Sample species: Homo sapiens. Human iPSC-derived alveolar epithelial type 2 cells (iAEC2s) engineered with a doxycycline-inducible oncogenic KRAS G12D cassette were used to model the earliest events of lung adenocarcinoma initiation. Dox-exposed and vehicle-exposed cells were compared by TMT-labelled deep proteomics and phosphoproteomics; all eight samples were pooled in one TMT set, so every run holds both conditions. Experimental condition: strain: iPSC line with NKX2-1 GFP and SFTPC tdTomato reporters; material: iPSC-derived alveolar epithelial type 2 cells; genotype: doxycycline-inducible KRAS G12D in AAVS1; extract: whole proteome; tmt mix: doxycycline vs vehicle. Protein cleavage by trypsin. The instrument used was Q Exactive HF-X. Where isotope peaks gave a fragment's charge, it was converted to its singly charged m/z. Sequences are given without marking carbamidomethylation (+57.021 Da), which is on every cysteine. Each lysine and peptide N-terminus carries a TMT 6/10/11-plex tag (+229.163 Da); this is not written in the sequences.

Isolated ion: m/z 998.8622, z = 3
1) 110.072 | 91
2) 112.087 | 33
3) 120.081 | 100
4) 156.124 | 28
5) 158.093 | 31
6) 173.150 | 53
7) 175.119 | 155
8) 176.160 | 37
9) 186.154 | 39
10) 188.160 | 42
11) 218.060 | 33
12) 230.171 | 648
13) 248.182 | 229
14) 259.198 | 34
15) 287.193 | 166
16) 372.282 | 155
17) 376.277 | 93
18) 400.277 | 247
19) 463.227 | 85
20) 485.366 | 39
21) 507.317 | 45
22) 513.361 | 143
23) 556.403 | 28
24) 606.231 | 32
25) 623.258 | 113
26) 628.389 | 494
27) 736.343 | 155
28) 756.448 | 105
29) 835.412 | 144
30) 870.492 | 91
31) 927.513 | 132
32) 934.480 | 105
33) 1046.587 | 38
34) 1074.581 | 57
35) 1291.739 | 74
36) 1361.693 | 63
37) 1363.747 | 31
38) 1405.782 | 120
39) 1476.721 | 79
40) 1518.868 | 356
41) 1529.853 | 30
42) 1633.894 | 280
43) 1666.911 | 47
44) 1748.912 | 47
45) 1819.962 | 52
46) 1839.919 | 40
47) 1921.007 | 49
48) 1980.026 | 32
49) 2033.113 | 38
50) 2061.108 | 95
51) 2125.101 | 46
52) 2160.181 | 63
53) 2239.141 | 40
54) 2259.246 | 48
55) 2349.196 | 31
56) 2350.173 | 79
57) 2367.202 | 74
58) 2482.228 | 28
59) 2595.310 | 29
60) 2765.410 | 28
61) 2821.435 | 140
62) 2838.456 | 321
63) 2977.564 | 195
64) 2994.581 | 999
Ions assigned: {"y1": 175.119, "y5": 463.227, "y6": 623.258, "y7": 736.343, "y8": 835.412, "y9": 934.480, "y10": 1291.739, "y11": 1405.782, "y12": 1518.868, "y13": 1633.894, "y14": 1748.912, "y15": 1819.962, "y16": 1921.007, "y18": 2125.101, "y19": 2239.141, "y20": 2367.202, "y21": 2482.228, "y22": 2595.310, "b1": 287.193, "b2": 400.277, "b3": 513.361, "b4": 628.389, "b5": 756.448, "b6": 870.492, "b7": 927.513, "b8": 1074.581, "b11": 1361.693, "b12": 1476.721, "b15": 2061.108, "b16": 2160.181, "b17": 2259.246, "y1-NH3": 158.093, "y6-NH3": 606.231, "y20-H2O": 2349.196, "y20-NH3": 2350.173, "a1": 259.198, "a2": 372.282, "a3": 485.366, "a8": 1046.587, "a15": 2033.113, "prec": 2994.581, "int CG": 218.060, "int KVV": 556.403, "immonium R-NH3": 112.087, "immonium F": 120.081, "cleaved tag": 230.171}
Interpretation: GLLDQNGFTADDINKVVLCGGSSR
ID confidence: 0.99
Modifications: only the fixed ones
Elemental formula: C122[13C]8H214N34[15N]2O42S
Theoretical neutral mass: 2993.5646 Da
Mass error: +0.1 ppm
Matched intensity: 80%
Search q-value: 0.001
Source protein: Heat shock 70 kDa protein 14 (HSPA14, Q0VDF9)
Protein positions: 317-340
Protein's organism: Homo sapiens
Observed mass: 2993.565 Da